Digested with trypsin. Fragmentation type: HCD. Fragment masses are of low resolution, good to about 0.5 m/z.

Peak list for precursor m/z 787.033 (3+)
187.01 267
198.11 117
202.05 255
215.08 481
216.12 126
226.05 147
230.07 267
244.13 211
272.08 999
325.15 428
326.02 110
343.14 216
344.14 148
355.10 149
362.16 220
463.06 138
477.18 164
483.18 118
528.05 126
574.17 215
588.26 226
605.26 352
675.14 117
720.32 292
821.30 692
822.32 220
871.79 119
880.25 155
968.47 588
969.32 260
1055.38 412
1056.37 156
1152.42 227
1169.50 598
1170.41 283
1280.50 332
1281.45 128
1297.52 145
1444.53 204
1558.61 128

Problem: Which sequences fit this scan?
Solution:
* VDGVTQNSNFQNSFTDQDSKK [99%]

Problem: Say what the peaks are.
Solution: [(187.01, "a2"), (215.08, "b2"), (244.13, "a3"), (272.08, "b3"), (343.14, "a4"), (362.16, "y3"), (477.18, "y4"), (588.26, "y5-NH3"), (605.26, "y5"), (720.32, "y6"), (821.30, "y7"), (822.32, "y7 iso1"), (871.79, "y15-NH3^2 or y15-H2O^2"), (880.25, "y15^2"), (968.47, "y8"), (969.32, "y8 iso1"), (1055.38, "y9"), (1056.37, "y9 iso1"), (1152.42, "y10-NH3"), (1169.50, "y10"), (1170.41, "y10 iso1"), (1280.50, "y11-NH3"), (1281.45, "y11-NH3 iso1"), (1297.52, "y11"), (1444.53, "y12"), (1558.61, "y13")]

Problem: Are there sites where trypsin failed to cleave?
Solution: The sequence shows 1: after K20.

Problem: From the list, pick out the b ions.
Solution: b2 and b3.

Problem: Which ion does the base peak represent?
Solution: At m/z 272.08: b3, corresponding to the first 3 residues (VDG), charge 1+.